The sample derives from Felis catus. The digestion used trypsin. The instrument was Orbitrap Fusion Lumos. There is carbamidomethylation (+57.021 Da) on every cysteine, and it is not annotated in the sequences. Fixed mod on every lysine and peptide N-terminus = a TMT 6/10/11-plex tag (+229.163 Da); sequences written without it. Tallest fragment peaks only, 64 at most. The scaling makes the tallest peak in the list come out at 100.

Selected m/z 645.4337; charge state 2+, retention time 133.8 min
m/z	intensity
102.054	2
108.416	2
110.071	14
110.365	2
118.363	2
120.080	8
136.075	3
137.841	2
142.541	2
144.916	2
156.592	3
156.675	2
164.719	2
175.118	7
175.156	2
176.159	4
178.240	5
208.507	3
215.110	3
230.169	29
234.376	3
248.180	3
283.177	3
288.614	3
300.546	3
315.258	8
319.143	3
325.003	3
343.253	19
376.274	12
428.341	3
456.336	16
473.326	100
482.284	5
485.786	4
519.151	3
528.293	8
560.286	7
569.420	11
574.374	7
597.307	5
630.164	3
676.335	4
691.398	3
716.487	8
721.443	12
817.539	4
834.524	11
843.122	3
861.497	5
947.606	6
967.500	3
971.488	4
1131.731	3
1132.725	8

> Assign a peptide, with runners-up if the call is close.
LIIFTPK [almost certain, 99%]

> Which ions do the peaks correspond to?
376.274 [y_1]; 473.326 [y_2]; 574.374 [y_3]; 721.443 [y_4]; 834.524 [y_5]; 947.606 [y_6]; 343.253 [b_1]; 456.336 [b_2]; 569.420 [b_3]; 716.487 [b_4]; 817.539 [b_5]; 315.258 [a_1]; 428.341 [a_2]; 120.080 [immonium F]; 230.169 [cleaved tag]

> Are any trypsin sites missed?
None.

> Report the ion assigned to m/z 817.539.
The identity of the m/z 817.539 peak is b_5: the first 5 residues (LIIFT), charge 1+.

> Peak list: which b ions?
b1, b2, b3, b4 and b5.